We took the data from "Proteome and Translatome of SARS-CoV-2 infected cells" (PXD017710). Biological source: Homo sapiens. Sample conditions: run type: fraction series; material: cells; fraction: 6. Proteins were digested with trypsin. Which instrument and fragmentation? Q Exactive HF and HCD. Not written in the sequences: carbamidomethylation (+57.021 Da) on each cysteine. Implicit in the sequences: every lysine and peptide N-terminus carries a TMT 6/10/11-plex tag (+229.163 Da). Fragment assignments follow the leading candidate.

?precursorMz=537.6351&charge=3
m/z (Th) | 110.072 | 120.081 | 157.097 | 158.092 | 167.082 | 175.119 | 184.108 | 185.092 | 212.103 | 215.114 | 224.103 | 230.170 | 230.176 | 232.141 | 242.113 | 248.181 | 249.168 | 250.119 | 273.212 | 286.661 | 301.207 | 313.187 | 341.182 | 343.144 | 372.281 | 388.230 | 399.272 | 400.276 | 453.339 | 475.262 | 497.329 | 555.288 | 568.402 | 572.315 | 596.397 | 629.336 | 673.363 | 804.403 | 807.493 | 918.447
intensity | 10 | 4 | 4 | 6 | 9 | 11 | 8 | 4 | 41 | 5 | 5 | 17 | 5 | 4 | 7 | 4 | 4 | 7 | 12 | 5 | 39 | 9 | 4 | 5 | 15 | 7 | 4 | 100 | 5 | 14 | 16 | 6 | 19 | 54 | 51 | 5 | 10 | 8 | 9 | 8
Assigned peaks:
  157.097 int GV
  158.092 y1-NH3
  167.082 int PS-H2O
  175.119 y1
  184.108 int PN-CO
  185.092 int PS
  212.103 int PN
  215.114 y2-NH3
  224.103 int PSG-H2O
  230.170 tag ion
  232.141 y2
  242.113 int PSG
  273.212 a1
  286.661 y6(2+)
  301.207 b1
  341.182 int PSGV
  343.144 int PNM
  372.281 a2
  388.230 y4
  400.276 b2
  475.262 y5
  497.329 b3
  555.288 y6-NH3
  568.402 a4
  572.315 y6
  596.397 b4
  673.363 y7
  804.403 y8
  807.493 b6
  918.447 y9
Best candidate: AVPVPNMTPSGVGR - 99%
Modified residues: only the fixed ones
Share of listed intensity explained: 90%
Cleavages seen: 12 of 13
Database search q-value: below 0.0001
Species: Homo sapiens